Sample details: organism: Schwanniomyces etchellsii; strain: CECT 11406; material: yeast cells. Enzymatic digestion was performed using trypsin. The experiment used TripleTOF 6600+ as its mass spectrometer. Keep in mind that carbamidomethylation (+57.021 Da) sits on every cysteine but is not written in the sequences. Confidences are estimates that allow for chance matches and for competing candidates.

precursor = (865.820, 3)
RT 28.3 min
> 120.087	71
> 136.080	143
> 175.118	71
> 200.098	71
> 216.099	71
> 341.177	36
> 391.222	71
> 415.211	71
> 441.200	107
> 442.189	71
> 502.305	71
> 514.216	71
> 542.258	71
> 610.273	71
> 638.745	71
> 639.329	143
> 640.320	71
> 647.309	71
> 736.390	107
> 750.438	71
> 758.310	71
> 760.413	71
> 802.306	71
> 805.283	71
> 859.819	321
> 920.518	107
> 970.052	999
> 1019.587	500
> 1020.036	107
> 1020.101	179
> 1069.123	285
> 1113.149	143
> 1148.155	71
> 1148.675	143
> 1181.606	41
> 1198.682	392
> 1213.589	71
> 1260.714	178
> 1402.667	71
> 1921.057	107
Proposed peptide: QATASVVPSASSLVITALKEPVRDR 90%
Modified residues: none | Formula: C112H195N33O37 | Share of listed intensity explained: 49% | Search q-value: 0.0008 | Observed mass: 2594.438 Da | Order not fixed by the main ion series: Q1-A2, A4-S5, P8-D24
Peak identities:
m/z 175.12: y1
m/z 442.19: b5-NH3
m/z 859.82: p-H2O^3+
m/z 970.05: y18^2+
m/z 1019.59: y19^2+
m/z 1069.12: y20^2+
m/z 1148.16: y22^2+
m/z 1181.61: b13-H2O
m/z 1198.68: y23^2+